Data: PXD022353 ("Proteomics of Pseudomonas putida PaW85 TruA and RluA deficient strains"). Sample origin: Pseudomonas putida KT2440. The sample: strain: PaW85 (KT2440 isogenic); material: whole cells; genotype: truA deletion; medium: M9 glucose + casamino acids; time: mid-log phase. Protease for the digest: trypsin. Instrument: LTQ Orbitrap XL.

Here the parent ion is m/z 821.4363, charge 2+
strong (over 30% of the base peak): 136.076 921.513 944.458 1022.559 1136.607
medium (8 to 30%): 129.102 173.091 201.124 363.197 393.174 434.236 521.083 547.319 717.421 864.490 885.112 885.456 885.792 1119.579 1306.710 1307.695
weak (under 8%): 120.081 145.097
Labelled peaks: {"363.20": "y3", "434.24": "y4", "547.32": "y5", "717.42": "y7", "864.49": "y8", "921.51": "y9", "1022.56": "y10", "1136.61": "y11", "1306.71": "y13", "173.09": "b2", "393.17": "b4", "1119.58": "y11-NH3", "145.10": "a2", "120.08": "immonium F", "136.08": "immonium Y"}
Proposed peptide: TAYGINTGFGLLASTR - 99%
PTMs: none
Precursor error: +3.5 ppm
Bonds covered: 11 of 15
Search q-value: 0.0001
Species: Pseudomonas putida
Order taken from the database: T1-A2, G10-L11, S14-R16